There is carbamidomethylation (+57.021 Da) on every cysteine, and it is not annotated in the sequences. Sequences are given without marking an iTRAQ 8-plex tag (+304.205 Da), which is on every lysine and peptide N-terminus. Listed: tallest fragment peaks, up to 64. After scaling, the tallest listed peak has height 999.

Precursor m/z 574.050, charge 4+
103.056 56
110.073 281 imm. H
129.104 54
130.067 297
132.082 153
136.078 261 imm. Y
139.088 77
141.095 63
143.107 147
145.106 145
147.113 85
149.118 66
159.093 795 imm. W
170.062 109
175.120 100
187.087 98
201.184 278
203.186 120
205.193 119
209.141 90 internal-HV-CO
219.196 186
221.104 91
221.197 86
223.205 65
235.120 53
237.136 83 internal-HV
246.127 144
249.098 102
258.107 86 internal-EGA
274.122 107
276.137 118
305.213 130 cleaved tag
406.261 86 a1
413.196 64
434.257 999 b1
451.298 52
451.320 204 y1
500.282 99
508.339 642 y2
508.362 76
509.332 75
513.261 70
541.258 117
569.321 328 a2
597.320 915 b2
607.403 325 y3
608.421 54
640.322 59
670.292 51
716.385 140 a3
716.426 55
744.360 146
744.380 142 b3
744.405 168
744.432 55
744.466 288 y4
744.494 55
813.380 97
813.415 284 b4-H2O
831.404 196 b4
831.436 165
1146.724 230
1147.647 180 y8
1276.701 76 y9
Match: EYFSWEGAFQHVGK (99%)
Mods: only the fixed ones | Cleavages seen: 10 of 13 | Precursor neutral mass: 2292.171 Da | Residues whose order the peaks leave open: G7-Q10

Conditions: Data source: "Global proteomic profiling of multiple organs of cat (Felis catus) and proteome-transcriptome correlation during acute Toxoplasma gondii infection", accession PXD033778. Material from Felis catus was analysed. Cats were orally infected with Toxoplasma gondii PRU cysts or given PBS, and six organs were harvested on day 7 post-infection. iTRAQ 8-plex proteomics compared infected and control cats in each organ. Enzymatic digestion was performed using trypsin. Spectrometer: TripleTOF 5600.